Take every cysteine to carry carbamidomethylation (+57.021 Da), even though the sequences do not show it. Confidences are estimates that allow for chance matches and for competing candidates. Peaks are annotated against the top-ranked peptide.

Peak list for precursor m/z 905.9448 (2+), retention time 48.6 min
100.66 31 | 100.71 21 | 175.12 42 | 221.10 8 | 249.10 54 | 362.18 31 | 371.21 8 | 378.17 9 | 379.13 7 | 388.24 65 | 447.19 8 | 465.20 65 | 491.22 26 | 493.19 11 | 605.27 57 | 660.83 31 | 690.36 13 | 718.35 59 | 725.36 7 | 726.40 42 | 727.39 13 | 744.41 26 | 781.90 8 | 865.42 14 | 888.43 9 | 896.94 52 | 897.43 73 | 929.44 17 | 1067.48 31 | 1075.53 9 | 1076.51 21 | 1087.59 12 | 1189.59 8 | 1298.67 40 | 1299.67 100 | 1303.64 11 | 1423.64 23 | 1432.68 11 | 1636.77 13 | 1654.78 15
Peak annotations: {"y1": 175.12, "y3": 388.24, "y6": 744.41, "y11 2+": 660.83, "y12 2+": 725.36, "y13 2+": 781.90, "b2": 249.10, "b3": 362.18, "b4": 491.22, "b5": 605.27, "b6": 718.35, "b7": 865.42, "b9": 1067.48, "b12": 1423.64, "b14": 1636.77, "y3-NH3": 371.21, "y6-H2O": 726.40, "y8-NH3": 929.44, "y9-H2O": 1075.53, "y9-NH3": 1076.51, "y10-NH3": 1189.59, "y11-NH3": 1303.64, "y12-NH3": 1432.68, "a2": 221.10, "a6": 690.36, "prec-H2O 2+": 896.94, "prec-NH3 2+": 897.43}
Rank 1: (-17.03)-QHIENLFSDLQDGRR (confidence 0.99)
Chemical formula: C77H119N25O26
Calculated mass: 1809.8758 Da
Intensity explained: 69%
Bonds covered: 9 of 14
Protein match: Dystrophin (DMD, P11532)
Location: 35-49
Species: Homo sapiens
Neutral mass: 1809.875 Da
Residues whose order the peaks leave open: Q1-H2, S8-D9, L10-D12, G13-R14

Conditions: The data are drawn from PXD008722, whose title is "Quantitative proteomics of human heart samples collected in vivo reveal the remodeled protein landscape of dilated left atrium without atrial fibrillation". Derived from Homo sapiens. Experimental condition: material: right atrium biopsy; clinical group: mitral valve regurgitation; fraction: 8. For digestion, trypsin was used. How were the spectra acquired? On Q Exactive, using HCD.